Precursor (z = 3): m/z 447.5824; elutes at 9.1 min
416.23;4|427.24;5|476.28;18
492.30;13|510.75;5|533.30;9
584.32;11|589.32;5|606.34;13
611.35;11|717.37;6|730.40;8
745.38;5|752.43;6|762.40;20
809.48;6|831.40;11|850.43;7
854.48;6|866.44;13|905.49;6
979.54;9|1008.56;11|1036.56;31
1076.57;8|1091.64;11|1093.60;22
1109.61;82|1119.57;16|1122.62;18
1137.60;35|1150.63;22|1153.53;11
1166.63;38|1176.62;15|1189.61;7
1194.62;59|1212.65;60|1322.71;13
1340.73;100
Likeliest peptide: NSRPRPASLGTGK
Conf.: 95%
Close rivals: none
Mods: none | Molecular formula: C55H97N21O18 | Monoisotopic mass: 1339.7320 Da | Backbone bonds with an ion: 7 of 12 | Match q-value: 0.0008 | Species: Homo sapiens
Assignments: 492.30 is y10++, 589.32 is b12-NH3++, 611.35 is b5, 730.40 is y8, 762.40 is b7-NH3, 866.44 is b8, 979.54 is b9, 1008.56 is a10, 1036.56 is b10, 1109.61 is a11, 1119.57 is b11-H2O, 1122.62 is y11-NH3, 1137.60 is b11, 1166.63 is a12, 1176.62 is b12-H2O, 1194.62 is b12, 1340.73 is parent

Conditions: Sample organism: Homo sapiens. Conditions of this sample: material: esophageal biopsy. Protein cleavage by trypsin. The spectra were recorded on timsTOF Pro 2.